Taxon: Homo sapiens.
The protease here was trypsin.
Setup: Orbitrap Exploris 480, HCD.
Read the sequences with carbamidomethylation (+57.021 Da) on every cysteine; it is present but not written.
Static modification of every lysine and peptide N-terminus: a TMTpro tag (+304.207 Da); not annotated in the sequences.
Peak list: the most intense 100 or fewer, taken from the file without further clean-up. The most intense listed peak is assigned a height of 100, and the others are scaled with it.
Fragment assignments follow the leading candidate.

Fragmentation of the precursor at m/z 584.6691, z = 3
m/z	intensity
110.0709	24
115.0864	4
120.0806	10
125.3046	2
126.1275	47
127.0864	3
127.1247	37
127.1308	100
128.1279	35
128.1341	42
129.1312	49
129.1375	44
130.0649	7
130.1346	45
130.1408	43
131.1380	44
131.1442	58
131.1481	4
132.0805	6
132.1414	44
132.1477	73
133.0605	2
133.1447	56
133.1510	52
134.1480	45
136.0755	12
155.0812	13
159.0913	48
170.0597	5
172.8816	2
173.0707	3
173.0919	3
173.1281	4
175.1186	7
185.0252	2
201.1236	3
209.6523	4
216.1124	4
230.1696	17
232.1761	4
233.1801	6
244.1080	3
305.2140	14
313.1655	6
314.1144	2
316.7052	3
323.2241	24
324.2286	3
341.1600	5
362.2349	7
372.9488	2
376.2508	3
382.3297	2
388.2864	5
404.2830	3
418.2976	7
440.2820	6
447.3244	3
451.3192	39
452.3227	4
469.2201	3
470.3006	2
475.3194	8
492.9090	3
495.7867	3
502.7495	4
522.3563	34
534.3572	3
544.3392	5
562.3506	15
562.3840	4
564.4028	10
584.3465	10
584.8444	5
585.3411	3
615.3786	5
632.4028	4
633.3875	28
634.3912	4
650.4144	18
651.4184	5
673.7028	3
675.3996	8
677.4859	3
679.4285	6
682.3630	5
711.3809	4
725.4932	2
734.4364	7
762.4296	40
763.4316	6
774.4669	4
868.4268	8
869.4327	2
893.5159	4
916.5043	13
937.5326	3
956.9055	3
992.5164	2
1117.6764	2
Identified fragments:
- 126.1275: tag reporter
- 127.0864: int(PG-CO)
- 127.1247: tag reporter
- 127.1308: tag reporter
- 128.1279: tag reporter
- 128.1341: tag reporter
- 129.1312: tag reporter
- 129.1375: tag reporter
- 130.1346: tag reporter
- 130.1408: tag reporter
- 131.1380: tag reporter
- 131.1442: tag reporter
- 131.1481: tag reporter
- 132.1414: tag reporter
- 132.1477: tag reporter
- 133.1447: tag reporter
- 133.1510: tag reporter
- 134.1480: tag reporter
- 155.0812: int(PG)
- 159.0913: imm. W
- 173.1281: int(LS-CO)
- 201.1236: int(LS)
- 216.1124: int(GW-CO)
- 244.1080: int(GW)
- 305.2140: cleaved tag
- 341.1600: int(PGW)
- 362.2349: b1
- 447.3244: a2
- 451.3192: y1
- 452.3227: y1 iso1
- 469.2201: int(PGWQ)
- 475.3194: b2
- 495.7867: y6^2
- 522.3563: y2
- 534.3572: a3
- 544.3392: b3-H2O
- 562.3506: b3
- 615.3786: b4-H2O
- 632.4028: y3-H2O
- 633.3875: b4
- 634.3912: b4 iso1
- 650.4144: y3
- 651.4184: y3 iso1
- 734.4364: a5
- 762.4296: b5
- 763.4316: b5 iso1
- 893.5159: y5
- 916.5043: b7
Peptide matches: {"GLSAEPGWQAK": 0.99}
Chemical formula: C67[13C]14H128N16[15N]4O22
Calculated mass: 1750.9863 Da
Precursor error: -0.5 ppm
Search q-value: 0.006
Protein: Chromogranin-A (CHGA, P10645)
Residues: 216-226